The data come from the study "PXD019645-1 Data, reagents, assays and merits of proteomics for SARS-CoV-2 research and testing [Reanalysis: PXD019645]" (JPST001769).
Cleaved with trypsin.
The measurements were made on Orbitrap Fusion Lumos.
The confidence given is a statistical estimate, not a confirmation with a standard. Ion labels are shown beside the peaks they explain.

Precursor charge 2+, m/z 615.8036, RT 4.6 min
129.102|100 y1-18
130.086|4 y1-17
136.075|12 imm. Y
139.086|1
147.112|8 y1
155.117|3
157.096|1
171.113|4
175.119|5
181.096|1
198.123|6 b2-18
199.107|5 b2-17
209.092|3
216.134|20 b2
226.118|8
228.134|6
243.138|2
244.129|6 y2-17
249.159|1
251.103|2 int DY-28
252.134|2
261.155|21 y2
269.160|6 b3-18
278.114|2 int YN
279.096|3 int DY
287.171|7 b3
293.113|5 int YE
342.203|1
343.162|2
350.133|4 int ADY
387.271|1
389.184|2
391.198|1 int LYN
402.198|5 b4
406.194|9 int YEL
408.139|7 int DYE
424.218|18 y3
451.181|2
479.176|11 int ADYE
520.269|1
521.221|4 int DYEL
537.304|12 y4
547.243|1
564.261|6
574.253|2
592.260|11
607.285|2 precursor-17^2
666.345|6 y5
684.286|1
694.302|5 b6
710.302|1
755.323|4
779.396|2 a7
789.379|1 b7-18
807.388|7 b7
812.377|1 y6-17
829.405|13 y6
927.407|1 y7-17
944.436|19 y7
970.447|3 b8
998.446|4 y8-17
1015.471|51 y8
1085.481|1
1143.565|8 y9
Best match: SKADYELYNK
Estimated confidence: 0.99
Mods: none
Formula: C55H83N13O19
Calculated mass: 1229.5928 Da
Precursor error: -0.1 ppm
Matched intensity: 84%
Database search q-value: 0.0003